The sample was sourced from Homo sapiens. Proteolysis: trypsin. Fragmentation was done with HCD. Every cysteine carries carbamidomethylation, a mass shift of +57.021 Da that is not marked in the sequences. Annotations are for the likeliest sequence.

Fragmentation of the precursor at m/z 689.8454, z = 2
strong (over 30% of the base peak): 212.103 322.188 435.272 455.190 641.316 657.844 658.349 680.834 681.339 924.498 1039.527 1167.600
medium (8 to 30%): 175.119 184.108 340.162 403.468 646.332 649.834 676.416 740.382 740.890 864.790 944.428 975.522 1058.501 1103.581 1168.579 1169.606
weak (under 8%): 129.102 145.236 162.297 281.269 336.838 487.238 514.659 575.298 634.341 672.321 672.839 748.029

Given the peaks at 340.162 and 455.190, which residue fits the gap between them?
Subtraction gives 115.028, which matches the residue mass of aspartate (D) (115.027).

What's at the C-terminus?
R, arginine.

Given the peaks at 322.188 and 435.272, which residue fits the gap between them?
The match is leucine or isoleucine (L/I): gap 113.084, residue mass 113.084.

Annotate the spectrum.
ion	m/z
parent-CH4SO 2+ iso1	658.35
parent-CH4SO 2+	657.84
b2	212.10
y3	435.27
y2	322.19
y10 2+	641.32
b4	455.19
y8	1039.53
parent-H2O 2+	680.83
y7	924.50
y1	175.12
b3	340.16
y8-CH4SO	975.52
y9-CH4SO	1103.58
a2	184.11
y5	676.42

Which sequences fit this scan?
PNQDTM[Oxidation]QILFR (almost certain)

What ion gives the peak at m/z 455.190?
At m/z 455.190 the ion is b4, which denotes the first 4 residues (PNQD), charge 1+.

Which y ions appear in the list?
y1, y2, y3, y5, y7, y8 and y10.

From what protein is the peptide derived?
Rho GTPase-activating protein 12 (ARHGAP12, Q8IWW6), residues 775 to 785.